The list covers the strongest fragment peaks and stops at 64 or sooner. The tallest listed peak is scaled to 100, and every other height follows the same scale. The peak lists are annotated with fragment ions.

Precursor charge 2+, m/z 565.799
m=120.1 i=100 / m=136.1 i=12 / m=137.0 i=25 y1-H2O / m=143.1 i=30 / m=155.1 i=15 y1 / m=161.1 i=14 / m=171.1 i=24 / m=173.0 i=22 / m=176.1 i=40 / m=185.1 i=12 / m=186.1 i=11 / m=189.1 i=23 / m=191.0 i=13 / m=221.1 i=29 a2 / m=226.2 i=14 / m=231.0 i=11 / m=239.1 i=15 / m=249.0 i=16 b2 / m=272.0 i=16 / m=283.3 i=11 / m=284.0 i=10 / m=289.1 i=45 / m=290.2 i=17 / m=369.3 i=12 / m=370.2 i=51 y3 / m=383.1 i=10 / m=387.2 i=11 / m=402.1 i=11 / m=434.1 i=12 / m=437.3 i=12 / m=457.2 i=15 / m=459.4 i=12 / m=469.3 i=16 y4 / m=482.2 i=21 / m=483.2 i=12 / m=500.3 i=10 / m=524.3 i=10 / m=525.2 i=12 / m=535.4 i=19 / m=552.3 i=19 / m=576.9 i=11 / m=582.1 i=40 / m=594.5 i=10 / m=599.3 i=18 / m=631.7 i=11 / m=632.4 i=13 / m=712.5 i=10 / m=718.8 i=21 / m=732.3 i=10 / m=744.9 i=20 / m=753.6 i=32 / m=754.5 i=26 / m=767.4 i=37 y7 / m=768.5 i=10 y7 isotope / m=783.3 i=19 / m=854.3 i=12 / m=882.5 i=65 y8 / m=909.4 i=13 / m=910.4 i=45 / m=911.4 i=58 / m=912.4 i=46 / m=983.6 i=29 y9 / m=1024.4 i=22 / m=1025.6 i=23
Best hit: FTDGQLVSQK[Label:13C(6)15N(2)] [99%]
Molecular formula: C43[13C]6H79N11[15N]2O17
Explained intensity: 21%
Bonds covered: 6 of 9
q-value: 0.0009
Taxon: Homo sapiens
Residues the ladder does not order: G4-L6, S8-Q9

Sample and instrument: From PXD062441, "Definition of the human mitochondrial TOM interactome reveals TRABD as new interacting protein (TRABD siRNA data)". Origin (species): Homo sapiens. The study maps the human mitochondrial TOM complex interactome and identifies TRABD as a new interactor. In this dataset, HEK293 cells were treated with TRABD siRNA or non-targeting siRNA, SILAC labelled, and lysates were mixed to measure the effect of TRABD knockdown on the cellular proteome, in four biological replicates with a label switch. Sample conditions: strain: HEK293 Flp-In T-REx; material: whole cell lysate; medium: SILAC DMEM high glucose with 10% dialyzed FBS; time: 72 h after siRNA transfection; silac mix: TRABD siRNA versus non-targeting siRNA. Proteins were proteolysed with trypsin. Instrument used: Orbitrap Ascend. Fragmentation used: HCD. Expect fragment mass errors of up to 0.5 m/z.